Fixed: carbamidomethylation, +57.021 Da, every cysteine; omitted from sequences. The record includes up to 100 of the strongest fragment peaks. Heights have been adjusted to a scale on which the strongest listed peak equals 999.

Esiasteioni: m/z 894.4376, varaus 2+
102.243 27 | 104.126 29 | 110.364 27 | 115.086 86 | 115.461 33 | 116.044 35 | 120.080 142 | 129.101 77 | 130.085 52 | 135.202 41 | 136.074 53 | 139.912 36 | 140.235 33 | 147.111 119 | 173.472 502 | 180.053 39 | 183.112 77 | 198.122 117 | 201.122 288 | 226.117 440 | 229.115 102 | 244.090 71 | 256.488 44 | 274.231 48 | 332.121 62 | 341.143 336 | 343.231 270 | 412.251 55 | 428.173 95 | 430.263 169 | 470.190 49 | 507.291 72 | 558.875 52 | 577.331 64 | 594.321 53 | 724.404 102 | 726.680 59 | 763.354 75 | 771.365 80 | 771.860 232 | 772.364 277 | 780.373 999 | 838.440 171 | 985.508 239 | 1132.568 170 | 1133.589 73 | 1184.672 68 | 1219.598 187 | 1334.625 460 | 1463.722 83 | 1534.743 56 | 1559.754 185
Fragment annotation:
y1 +K: 147.111
y3 +PV: 343.231
y4 +S: 430.263
y5 +F: 577.331
y6 +F: 724.404
y7 +N: 838.440
y8 +F: 985.508
y9 +F: 1132.568
y10 +S: 1219.598
y11 +D: 1334.625
y13 +PQ: 1559.754
y13++: 780.373
b2 +EV: 229.115
y1-H2O: 129.101
y1-NH3: 130.085
y4-H2O: 412.251
y13-H2O++: 771.365
y13-NH3++: 771.860
a2: 201.122
internal PQ-CO: 198.122
internal PQ: 226.117
internal QD: 244.090
internal PQD: 341.143
internal PQDS: 428.173
imm F: 120.080
y13-NH3++ isotope: 772.364
Rank 1: EVPQDSFFNFFSPVK
Certainty: firm
Elemental formula: C86H118N18O24
Calculated monoisotopic mass: 1786.8566 Da
Precursor mass error: +2.2 ppm
Matched intensity: 75%
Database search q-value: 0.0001
Organism: Labeo rohita

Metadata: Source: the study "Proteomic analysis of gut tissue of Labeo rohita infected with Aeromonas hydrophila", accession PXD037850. This one is from Labeo rohita. Sample details: material: intestine tissue; treatment: vehicle (PBS injection); time: 48 hours post infection. Protein cleavage by trypsin. MS instrument: Orbitrap Fusion | fragmentation: HCD.